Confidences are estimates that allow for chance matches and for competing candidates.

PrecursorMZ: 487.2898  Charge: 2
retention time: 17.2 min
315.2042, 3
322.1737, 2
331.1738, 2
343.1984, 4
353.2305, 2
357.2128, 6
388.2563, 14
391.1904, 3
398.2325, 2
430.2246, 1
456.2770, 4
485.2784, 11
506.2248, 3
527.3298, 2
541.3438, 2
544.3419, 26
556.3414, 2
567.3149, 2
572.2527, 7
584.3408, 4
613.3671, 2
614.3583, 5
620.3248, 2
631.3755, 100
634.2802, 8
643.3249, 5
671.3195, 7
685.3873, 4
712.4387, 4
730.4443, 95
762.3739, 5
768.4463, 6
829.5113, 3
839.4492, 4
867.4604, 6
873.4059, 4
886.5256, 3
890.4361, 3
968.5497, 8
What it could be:
* SGVVSGVLQK 0.99
Modifications: none | Theoretical neutral mass: 972.5604 Da | Error: +4.8 ppm | Explained intensity: 71% | Bonds covered: 6 of 9 | Precursor neutral mass: 972.565 Da | Order taken from the database: G6-V7, L8-K10
Peak identities: 315.20 [a4]; 343.20 [b4]; 357.21 [y7-NH3++]; 388.26 [y3]; 430.22 [b5]; 544.34 [y5]; 613.37 [y6-H2O]; 614.36 [y6-NH3]; 631.38 [y6]; 712.44 [y7-H2O]; 730.44 [y7]; 829.51 [y8]; 886.53 [y9]

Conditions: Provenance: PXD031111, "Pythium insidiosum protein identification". Derived from Pythium sp. PV So7. Recorded for this sample: strain: Pi-S; material: cell-free culture filtrate; medium: Sabouraud dextrose broth; time: 7 days; treatment: 25 °C (ambient temperature). Proteins were subjected to digestion with trypsin. The instrument in this experiment was Bruker Daltonics micrOTOF series.